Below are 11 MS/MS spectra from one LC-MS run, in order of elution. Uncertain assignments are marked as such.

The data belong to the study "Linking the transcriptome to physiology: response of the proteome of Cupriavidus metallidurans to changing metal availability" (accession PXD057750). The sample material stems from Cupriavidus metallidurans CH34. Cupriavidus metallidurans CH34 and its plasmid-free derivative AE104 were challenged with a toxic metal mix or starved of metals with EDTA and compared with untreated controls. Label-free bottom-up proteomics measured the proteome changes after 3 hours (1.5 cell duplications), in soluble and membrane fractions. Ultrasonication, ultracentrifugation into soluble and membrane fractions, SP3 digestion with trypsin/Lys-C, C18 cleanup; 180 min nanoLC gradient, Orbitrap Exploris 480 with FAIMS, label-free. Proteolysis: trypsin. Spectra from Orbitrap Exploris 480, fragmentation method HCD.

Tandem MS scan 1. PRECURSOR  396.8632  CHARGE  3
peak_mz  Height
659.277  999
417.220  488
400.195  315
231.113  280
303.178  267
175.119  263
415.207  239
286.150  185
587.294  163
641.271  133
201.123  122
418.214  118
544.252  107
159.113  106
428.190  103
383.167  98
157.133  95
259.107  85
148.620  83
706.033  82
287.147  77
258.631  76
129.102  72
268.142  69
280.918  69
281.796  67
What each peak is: 175.119 y1, 303.178 y2, 417.220 y3, 259.107 b2, 415.207 b3, 544.252 b4, 659.277 b5, 286.150 y2-NH3, 400.195 y3-NH3, 641.271 b5-H2O, 231.113 a2
Match: [Glu->pyro-Glu]-EFREDLNQR
How sure: 70%
Lower-ranked matches: another sequence or form 30%

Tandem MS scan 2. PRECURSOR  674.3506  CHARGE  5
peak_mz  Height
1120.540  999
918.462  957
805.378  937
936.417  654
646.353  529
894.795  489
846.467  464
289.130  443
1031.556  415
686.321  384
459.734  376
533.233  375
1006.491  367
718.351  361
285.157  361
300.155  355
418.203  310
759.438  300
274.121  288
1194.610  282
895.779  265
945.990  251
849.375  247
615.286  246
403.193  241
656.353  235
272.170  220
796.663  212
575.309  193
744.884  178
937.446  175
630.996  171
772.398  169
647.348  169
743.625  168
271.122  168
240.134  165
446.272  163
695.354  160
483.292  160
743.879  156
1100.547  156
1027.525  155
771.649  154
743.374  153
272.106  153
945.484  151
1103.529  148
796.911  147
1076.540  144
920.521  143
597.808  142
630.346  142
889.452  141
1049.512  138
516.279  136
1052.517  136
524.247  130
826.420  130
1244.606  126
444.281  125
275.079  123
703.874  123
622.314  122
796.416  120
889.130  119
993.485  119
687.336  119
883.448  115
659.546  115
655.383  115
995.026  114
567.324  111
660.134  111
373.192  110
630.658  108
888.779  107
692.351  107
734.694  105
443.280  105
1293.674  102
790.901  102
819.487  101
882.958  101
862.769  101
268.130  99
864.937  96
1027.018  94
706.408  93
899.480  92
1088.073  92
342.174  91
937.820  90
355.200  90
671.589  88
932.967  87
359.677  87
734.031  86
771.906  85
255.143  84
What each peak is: 418.203 y4, 533.233 y5, 718.351 y6, 359.677 y6++, 805.378 y7, 403.193 y7++, 918.462 y8, 459.734 y8++, 1031.556 y9, 516.279 y9++, 1194.610 y10, 597.808 y10++, 1293.674 y11, 647.348 y11++, 790.901 y14++, 932.967 y16++, 622.314 y16+++, 1100.547 y19++, 734.031 y19+++, 894.795 y24+++, 285.157 b3, 692.351 b19+++, 268.130 b3-NH3, 355.200 int(PGSI), 373.192 int(VLC[Carbamidomethyl]), 483.292 int(PGSIK)
Match: GQVLC[Carbamidomethyl]KPGSIKPHTHFTGEVYILSK[Carbamidomethyl]DEGGR
How sure: 40%
Lower-ranked matches: another sequence or form 60%

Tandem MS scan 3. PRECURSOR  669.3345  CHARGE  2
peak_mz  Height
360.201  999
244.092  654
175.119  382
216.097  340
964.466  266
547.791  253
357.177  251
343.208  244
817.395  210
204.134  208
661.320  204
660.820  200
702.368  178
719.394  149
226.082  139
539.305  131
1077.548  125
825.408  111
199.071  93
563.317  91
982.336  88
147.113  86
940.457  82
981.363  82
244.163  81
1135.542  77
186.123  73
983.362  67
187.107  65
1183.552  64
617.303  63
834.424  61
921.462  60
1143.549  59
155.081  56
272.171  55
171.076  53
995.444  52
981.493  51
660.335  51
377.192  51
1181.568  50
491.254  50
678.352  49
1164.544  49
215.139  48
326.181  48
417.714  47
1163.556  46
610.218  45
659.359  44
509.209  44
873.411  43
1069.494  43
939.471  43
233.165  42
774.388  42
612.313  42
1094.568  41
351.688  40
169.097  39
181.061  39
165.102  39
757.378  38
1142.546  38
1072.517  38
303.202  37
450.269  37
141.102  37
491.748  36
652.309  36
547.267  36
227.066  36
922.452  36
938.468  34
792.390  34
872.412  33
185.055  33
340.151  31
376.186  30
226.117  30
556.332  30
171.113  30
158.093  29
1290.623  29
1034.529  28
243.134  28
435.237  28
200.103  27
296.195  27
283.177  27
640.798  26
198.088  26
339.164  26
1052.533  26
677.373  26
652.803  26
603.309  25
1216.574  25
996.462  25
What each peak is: 175.119 y1, 343.208 y3, 556.332 y5, 719.394 y6, 360.201 y6++, 834.424 y7, 417.714 y7++, 981.493 y8, 1094.568 y9, 547.791 y9++, 612.313 y10++, 244.092 b2, 357.177 b3, 1163.556 b10, 158.093 y1-NH3, 326.181 y3-NH3, 539.305 y5-NH3, 702.368 y6-NH3, 351.688 y6-NH3++, 817.395 y7-NH3, 964.466 y8-NH3, 1077.548 y9-NH3, 603.309 y10-H2O++, 226.082 b2-H2O, 227.066 b2-NH3, 339.164 b3-H2O, 340.151 b3-NH3, 216.097 a2, 660.820 prec-NH3++, 141.102 int(PA-CO), 169.097 int(PA), 215.139 int(EL-CO), 243.134 int(EL), 376.186 int(LFD), 377.192 int(YGR), 661.320 prec-NH3++ iso1
Match: NELFDYGRPAR
How sure: 99%
Lower-ranked matches: none

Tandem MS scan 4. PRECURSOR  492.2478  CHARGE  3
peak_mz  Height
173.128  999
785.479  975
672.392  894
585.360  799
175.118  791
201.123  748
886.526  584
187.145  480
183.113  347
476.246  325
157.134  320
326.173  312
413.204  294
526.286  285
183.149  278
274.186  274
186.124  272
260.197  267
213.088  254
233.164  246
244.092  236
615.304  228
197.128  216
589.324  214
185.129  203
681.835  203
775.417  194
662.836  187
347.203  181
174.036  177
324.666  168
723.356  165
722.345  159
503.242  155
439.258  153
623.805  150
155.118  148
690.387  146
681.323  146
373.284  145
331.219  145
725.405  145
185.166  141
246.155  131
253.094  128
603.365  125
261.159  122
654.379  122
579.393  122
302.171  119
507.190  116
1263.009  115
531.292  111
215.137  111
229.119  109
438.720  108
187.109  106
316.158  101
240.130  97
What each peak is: 175.118 y1, 331.219 y2, 324.666 y4++, 438.720 y6++, 503.242 y7++, 623.805 y9++, 681.323 y10++, 229.119 b2, 615.304 y9-NH3++, 201.123 a2
Match: LDQIELDW[Oxidation]DRR
How sure: 70%
Lower-ranked matches: another sequence or form 30%

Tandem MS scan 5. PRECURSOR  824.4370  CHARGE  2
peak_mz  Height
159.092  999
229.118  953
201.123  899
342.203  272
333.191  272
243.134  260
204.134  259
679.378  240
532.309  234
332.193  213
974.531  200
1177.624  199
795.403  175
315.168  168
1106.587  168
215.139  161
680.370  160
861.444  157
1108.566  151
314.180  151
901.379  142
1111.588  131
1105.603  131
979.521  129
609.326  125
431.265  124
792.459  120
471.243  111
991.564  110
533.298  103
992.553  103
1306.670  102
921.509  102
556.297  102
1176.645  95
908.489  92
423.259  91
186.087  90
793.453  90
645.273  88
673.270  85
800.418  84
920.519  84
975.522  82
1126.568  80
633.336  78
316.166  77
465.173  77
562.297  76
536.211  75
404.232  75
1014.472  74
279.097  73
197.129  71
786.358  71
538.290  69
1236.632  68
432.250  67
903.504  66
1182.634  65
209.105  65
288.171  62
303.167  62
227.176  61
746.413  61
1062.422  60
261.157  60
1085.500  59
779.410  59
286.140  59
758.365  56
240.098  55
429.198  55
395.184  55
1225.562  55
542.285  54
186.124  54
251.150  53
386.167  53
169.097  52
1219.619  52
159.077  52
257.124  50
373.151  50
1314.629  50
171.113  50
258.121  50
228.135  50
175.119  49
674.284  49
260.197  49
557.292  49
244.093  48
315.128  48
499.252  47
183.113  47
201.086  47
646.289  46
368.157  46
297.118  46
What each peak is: 204.134 y2, 332.193 y3, 431.265 y4, 532.309 y5, 679.378 y6, 792.459 y7, 920.519 y8, 991.564 y9, 1106.587 y10, 1177.624 y11, 1306.670 y12, 229.118 b2, 342.203 b3, 471.243 b4, 542.285 b5, 186.124 y2-H2O, 314.180 y3-H2O, 315.168 y3-NH3, 903.504 y8-NH3, 974.531 y9-NH3, 201.123 a2, 315.128 int(N[Deamidated]AQ), 386.167 int(AN[Deamidated]AQ), 429.198 int(LEAN[Deamidated])
Match: DLLEAN[Deamidated]AQIFTVQGK
How sure: 90%
Lower-ranked matches: DLLEANAQ[Deamidated]IFTVQGK 5%

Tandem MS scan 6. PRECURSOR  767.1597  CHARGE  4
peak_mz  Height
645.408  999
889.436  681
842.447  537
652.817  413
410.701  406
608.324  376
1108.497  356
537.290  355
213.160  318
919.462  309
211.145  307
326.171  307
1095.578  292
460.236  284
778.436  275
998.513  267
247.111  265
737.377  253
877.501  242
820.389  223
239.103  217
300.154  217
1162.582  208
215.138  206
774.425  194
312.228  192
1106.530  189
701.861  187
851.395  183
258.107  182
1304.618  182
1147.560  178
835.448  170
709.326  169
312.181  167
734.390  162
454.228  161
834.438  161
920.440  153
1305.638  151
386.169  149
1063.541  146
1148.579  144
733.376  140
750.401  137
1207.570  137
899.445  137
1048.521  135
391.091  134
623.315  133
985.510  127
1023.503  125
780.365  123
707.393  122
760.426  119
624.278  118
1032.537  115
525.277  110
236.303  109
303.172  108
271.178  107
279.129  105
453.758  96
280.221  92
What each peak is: 312.181 y2, 734.390 y5, 1032.537 y8, 1147.560 y9, 701.861 y12++, 737.377 y13++, 842.447 y15++, 998.513 y18++, 213.160 b2, 312.228 b3
Match: VIVVAEVSDASAQIPLATGPN[Deamidated]AQVHWVHR
How sure: 75%
Lower-ranked matches: VIVVAEVSDASAQIPLATGPNAQ[Deamidated]VHWVHR 5%; another sequence or form 20%

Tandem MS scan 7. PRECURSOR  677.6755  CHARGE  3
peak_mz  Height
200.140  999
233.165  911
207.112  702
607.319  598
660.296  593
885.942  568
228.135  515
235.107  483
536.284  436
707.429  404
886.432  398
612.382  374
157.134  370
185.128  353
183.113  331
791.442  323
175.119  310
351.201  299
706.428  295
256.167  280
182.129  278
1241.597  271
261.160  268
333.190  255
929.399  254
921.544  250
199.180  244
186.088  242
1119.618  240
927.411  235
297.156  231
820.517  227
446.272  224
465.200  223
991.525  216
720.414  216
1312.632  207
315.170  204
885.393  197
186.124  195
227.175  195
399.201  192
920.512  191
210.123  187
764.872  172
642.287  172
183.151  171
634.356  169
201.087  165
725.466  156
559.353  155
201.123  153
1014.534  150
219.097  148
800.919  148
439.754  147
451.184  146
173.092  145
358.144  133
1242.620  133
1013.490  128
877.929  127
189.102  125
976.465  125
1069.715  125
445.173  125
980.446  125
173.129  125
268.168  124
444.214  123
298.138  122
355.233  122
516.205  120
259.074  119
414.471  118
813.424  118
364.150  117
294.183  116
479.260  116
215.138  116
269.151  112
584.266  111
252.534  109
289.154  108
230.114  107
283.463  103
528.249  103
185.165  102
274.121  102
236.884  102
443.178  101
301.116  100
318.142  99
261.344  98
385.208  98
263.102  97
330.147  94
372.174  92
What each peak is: 294.183 y2, 351.201 y3, 479.260 y4, 536.284 y5, 607.319 y6, 720.414 y7, 791.442 y8, 991.525 y10, 1241.597 y12, 1312.632 y13, 885.942 y18++, 261.160 b2, 927.411 b9, 333.190 y3-H2O, 233.165 a2, 256.167 int(ALA), 385.208 int(IAEA), 451.184 int(D[Cation:Na]IAE)
Match: LFGSVTNADIAEALAGQGFK and a sodium ion in place of a proton (+21.982 Da), position not fixed by the fragments
How sure: 90%
Lower-ranked matches: none

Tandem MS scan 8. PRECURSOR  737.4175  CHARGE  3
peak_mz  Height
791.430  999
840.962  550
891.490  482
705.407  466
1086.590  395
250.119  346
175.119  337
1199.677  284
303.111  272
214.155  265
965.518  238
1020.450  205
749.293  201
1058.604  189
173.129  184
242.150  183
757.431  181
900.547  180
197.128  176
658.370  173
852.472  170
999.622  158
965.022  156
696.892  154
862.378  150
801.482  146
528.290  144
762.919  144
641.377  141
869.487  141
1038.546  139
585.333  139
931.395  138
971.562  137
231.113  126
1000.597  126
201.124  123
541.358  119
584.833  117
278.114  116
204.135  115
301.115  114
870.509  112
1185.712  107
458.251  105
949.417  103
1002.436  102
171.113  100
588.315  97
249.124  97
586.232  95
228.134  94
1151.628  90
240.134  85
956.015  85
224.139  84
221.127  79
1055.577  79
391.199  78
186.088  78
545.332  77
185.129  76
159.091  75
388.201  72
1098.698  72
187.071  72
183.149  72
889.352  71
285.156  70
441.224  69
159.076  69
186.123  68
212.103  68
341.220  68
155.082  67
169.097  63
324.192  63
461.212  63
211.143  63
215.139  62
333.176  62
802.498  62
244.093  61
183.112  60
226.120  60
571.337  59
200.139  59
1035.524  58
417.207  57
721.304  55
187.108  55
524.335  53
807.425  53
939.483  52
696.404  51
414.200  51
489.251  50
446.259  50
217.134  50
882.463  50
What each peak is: 204.135 y2, 333.176 y3, 446.259 y4, 545.332 y5, 801.482 y7, 900.547 y8, 999.622 y9, 1098.698 y10, 1185.712 y11, 242.150 b2, 341.220 b3, 696.404 b7, 186.123 y2-H2O, 187.108 y2-NH3, 224.139 b2-H2O, 324.192 b3-NH3, 807.425 b8-H2O, 214.155 a2
Match: QIVLNAGEEASVVVAK[Carbamidomethyl]VIEGK
How sure: 40%
Lower-ranked matches: another sequence or form 60%

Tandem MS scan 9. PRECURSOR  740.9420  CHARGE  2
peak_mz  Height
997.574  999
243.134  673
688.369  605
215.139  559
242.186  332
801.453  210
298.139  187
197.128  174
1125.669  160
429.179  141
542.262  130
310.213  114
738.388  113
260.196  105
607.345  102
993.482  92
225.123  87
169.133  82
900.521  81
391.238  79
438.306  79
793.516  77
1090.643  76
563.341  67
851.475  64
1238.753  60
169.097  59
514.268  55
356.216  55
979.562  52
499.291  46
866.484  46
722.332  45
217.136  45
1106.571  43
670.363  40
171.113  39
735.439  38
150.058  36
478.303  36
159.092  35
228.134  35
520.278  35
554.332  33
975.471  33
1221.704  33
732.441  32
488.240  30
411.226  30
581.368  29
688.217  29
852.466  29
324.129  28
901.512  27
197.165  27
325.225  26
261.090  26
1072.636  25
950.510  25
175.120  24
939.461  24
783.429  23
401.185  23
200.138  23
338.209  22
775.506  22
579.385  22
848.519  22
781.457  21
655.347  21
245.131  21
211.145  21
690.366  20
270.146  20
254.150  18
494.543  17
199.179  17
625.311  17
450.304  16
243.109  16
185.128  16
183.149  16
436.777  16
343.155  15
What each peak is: 260.196 y2, 391.238 y3, 520.278 y4, 688.369 y6, 801.453 y7, 900.521 y8, 997.574 y9, 499.291 y9++, 1125.669 y10, 563.341 y10++, 1238.753 y11, 243.134 b2, 356.216 b3, 581.368 b5, 793.516 b7, 1090.643 b10, 242.186 y2-H2O, 670.363 y6-H2O, 979.562 y9-H2O, 554.332 y10-H2O++, 225.123 b2-H2O, 338.209 b3-H2O, 775.506 b7-H2O, 1072.636 b10-H2O, 215.139 a2, 169.097 int(PA), 169.133 int(PV-CO), 183.149 int(LP-CO), 197.128 int(PV), 211.145 int(LP), 217.136 int(ML-CO), 245.131 int(ML), 261.090 int(EM), 298.139 int(PAE), 310.213 int(PVL), 325.225 int(KPV), 411.226 int(LPAE), 429.179 int(PAEM), 438.306 int(IKPV), 478.303 int(PVLPA), 542.262 int(PAEML), 607.345 int(PVLPAE)
Match: EIIKPVLPAEMLK
How sure: 99%
Lower-ranked matches: none

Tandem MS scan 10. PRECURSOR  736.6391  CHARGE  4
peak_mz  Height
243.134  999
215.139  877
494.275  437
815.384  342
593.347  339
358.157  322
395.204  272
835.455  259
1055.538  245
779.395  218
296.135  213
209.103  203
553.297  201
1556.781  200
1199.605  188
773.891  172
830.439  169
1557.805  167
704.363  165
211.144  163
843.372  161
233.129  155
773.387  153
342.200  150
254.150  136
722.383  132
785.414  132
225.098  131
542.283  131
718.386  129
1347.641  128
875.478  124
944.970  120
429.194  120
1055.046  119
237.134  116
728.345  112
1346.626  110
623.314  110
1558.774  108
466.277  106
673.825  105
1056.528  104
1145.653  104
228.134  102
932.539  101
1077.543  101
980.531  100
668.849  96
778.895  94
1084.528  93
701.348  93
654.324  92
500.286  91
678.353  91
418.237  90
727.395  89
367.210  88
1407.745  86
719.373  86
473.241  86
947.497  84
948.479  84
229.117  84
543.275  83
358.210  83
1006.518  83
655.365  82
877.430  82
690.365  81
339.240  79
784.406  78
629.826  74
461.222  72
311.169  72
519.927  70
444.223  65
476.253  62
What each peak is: 358.157 y3, 429.194 y4, 542.283 y5, 728.345 y7, 843.372 y8, 1084.528 y10, 1346.626 y12, 673.825 y12++, 1556.781 y14, 778.895 y14++, 1006.518 y19++, 1055.046 y20++, 243.134 b2, 342.200 b3, 835.455 b8, 418.237 b8++, 948.479 y18-NH3++, 718.386 b7-H2O, 215.139 a2, 228.134 int(GLG), 254.150 int(PVG), 296.135 int(ASH), 395.204 int(VASH), 473.241 int(PLFD), 553.297 int(PVGLGE), 1055.538 y20++ iso1, 1347.641 y12 iso1
Match: IEVVASHVPVGLGEPLFDKLDADIAHAM
How sure: 90%
Lower-ranked matches: none

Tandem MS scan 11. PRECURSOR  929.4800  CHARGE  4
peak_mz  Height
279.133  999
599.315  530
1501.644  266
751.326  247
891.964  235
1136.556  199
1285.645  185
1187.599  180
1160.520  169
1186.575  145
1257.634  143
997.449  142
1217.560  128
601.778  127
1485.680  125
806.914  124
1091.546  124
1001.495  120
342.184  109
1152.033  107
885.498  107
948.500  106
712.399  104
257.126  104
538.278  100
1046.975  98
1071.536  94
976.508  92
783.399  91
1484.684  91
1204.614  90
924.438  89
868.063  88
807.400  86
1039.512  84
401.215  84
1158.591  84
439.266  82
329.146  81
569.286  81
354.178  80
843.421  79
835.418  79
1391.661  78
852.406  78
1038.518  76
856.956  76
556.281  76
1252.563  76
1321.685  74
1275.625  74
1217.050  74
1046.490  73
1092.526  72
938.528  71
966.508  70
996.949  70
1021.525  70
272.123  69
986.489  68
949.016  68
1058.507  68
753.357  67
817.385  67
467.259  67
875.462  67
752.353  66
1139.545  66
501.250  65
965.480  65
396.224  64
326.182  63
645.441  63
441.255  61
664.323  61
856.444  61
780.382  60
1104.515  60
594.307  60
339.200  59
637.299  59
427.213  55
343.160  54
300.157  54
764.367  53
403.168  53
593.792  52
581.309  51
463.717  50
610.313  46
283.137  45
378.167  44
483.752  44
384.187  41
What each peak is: 401.215 y3, 599.315 y5, 300.157 y5++, 712.399 y6, 875.462 y7, 976.508 y8, 1091.546 y9, 1204.614 y10, 806.914 b16++, 538.278 b16+++, 856.444 b17++, 891.964 b18++, 948.500 b19++, 384.187 y3-NH3, 581.309 y5-H2O, 1187.599 y10-NH3, 594.307 y10-NH3++, 1257.634 y11-H2O, 1136.556 y21-NH3++, 1285.645 y24-H2O++, 326.182 b4-H2O, 439.266 b5-H2O
Match: GSAKLALEGDK[Carbamidomethyl]GELGEVAIMNLADALDTYIPTPER
How sure: 30%
Lower-ranked matches: another sequence or form 70%